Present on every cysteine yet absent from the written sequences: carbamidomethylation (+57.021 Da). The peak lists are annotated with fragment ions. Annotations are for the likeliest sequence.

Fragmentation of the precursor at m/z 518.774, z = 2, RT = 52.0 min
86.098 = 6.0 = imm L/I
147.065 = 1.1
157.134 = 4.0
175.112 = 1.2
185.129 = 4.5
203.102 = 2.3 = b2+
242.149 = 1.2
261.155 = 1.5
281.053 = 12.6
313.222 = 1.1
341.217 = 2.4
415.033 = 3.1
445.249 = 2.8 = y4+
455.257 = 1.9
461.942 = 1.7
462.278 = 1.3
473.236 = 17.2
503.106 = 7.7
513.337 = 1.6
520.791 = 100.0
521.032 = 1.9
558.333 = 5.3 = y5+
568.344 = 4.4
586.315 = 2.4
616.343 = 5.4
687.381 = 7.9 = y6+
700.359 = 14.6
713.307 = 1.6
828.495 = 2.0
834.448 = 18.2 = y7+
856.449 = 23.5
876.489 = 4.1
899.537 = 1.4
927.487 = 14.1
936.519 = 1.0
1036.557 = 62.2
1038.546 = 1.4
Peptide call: TTFELAAQR [90%]
Elemental formula: C45H73N13O15
Cleavages seen: 4 of 8
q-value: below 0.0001
Organism: Pseudomonas fluorescens
Measured neutral mass: 1035.533 Da
Order taken from the database: A6-R9

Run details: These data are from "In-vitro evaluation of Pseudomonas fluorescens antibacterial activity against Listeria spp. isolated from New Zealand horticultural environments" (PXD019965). The sample material stems from Pseudomonas fluorescens. Sample conditions: material: cells; medium: BHI broth; time: 24 h growth; extract: whole-cell lysate, tryptic digest. Digestion enzyme: trypsin. Spectrometer: TripleTOF 6600.